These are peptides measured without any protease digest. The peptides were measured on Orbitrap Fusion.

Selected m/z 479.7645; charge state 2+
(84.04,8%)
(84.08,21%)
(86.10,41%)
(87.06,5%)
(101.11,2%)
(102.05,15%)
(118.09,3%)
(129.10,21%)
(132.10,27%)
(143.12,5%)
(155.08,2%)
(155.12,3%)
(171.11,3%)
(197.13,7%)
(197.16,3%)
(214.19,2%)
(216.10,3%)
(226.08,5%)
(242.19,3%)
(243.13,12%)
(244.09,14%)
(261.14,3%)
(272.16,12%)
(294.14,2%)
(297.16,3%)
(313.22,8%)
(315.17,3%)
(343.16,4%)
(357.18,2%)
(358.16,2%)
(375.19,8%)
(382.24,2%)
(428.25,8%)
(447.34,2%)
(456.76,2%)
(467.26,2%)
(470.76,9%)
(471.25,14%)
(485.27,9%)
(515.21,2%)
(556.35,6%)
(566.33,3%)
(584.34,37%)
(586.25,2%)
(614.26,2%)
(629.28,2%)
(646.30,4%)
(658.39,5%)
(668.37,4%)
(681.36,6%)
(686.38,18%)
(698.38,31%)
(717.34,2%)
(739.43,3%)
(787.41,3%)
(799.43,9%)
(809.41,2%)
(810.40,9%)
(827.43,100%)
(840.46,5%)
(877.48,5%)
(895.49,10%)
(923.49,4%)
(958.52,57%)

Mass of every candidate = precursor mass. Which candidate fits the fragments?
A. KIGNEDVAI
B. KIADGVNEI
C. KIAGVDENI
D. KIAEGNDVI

Answer: B
The counts of b and y ions that match are 4 for A, 12 for B, 8 for C and 6 for D.

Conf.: 99%
Assigned peaks: 84.04 -> immonium E-H2O, 84.08 -> immonium K-NH3, 86.10 -> immonium L/I, 87.06 -> immonium N, 101.11 -> a1, 102.05 -> immonium E, 132.10 -> y1, 214.19 -> a2, 216.10 -> int NE-CO, 226.08 -> int NE-H2O, 242.19 -> b2, 243.13 -> y2-H2O, 244.09 -> int NE, 261.14 -> y2, 313.22 -> b3, 343.16 -> int VNE, 357.18 -> y3-H2O, 358.16 -> y3-NH3, 375.19 -> y3, 428.25 -> b4, 467.26 -> b5-H2O, 470.76 -> parent-H2O++, 471.25 -> parent-NH3++, 485.27 -> b5, 556.35 -> a6, 566.33 -> b6-H2O, 584.34 -> b6, 629.28 -> y6-NH3, 646.30 -> y6, 681.36 -> b7-NH3, 698.38 -> b7, 717.34 -> y7, 799.43 -> a8, 809.41 -> b8-H2O, 810.40 -> b8-NH3, 827.43 -> b8, 958.52 -> parent